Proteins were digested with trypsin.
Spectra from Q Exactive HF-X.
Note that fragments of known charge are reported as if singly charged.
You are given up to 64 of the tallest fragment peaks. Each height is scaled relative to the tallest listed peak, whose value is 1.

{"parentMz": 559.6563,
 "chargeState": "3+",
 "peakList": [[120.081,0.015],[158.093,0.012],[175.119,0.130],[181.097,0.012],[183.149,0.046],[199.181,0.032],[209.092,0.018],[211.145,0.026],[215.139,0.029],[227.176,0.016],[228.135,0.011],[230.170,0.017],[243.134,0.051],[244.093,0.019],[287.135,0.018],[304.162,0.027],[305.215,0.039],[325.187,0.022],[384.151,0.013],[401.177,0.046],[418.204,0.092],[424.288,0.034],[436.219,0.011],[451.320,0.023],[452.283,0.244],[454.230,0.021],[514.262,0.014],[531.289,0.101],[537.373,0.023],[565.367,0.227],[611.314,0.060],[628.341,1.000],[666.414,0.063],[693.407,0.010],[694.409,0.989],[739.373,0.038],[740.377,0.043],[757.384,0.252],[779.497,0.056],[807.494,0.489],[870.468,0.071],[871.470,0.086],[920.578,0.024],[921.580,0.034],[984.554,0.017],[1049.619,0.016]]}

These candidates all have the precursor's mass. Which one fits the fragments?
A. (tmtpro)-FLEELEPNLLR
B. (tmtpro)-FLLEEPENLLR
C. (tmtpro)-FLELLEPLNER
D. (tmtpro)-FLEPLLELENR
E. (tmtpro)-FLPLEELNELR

The peptide is (tmtpro)-FLELLEPLNER (C).

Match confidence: high, 99%
Ions assigned: {"120.081": "immonium F", "158.093": "y1-NH3", "175.119": "y1", "183.149": "internal PL-CO", "199.181": "internal LL-CO", "211.145": "internal PL", "215.139": "internal LE-CO", "227.176": "internal LL", "228.135": "internal LN", "243.134": "internal LE", "244.093": "internal NE", "287.135": "y2-NH3", "304.162": "y2", "305.215": "whole tag", "325.187": "internal PLN", "401.177": "y3-NH3", "418.204": "y3", "424.288": "a1", "452.283": "b1", "454.230": "internal EPLN", "514.262": "y4-NH3", "531.289": "y4", "537.373": "a2", "565.367": "b2", "611.314": "y5-NH3", "628.341": "y5", "666.414": "a3", "694.409": "b3", "739.373": "y6-H2O", "757.384": "y6", "779.497": "a4", "807.494": "b4", "870.468": "y7", "920.578": "b5", "1049.619": "b6"}